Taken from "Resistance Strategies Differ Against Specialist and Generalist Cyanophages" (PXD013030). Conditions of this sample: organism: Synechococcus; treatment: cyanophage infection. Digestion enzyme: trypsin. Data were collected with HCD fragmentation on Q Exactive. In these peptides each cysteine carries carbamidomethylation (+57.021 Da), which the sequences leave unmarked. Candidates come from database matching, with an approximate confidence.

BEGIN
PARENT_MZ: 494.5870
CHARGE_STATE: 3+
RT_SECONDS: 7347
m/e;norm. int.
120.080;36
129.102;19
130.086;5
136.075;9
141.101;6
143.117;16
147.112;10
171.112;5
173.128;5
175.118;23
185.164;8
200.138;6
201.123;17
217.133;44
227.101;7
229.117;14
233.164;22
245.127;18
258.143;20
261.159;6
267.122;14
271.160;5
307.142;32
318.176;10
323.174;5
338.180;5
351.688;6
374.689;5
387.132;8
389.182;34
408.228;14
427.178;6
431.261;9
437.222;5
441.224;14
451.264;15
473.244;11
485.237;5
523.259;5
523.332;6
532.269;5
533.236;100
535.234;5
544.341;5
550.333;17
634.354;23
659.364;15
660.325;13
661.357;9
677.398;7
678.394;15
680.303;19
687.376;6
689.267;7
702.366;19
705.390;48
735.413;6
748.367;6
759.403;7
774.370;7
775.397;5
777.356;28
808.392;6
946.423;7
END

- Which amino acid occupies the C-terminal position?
  Lysine, symbol K.

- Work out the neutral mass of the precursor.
  With 1.00728 as the proton mass, (m/z − 1.00728) × 3 = 1480.739 Da.

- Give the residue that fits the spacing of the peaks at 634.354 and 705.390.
  Between the peaks lies a gap of 71.036, matching alanine (A), for which the residue mass is 71.037.

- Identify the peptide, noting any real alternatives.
  KFISTGAPFPECK
ID confidence: confident

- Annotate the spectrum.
  533.236 (y4), 705.390 (b7), 120.080 (immonium F), 389.182 (y6²⁺), 307.142 (y2), 777.356 (y6), 634.354 (b6), 129.102 (y1-H2O), 680.303 (y5), 267.122 (y4²⁺), 147.112 (y1), 387.132 (PEC internal), 677.398 (a7), 687.376 (b7-H2O), 130.086 (y1-NH3)
Likely co-fragmented peptide: DKDSDQLQVIYR/3 at m/z 493.92, with 175.118 (y1), 338.180 (y2), 451.264 (y3), 550.333 (y4), 678.394 (y5), 689.267 (b6)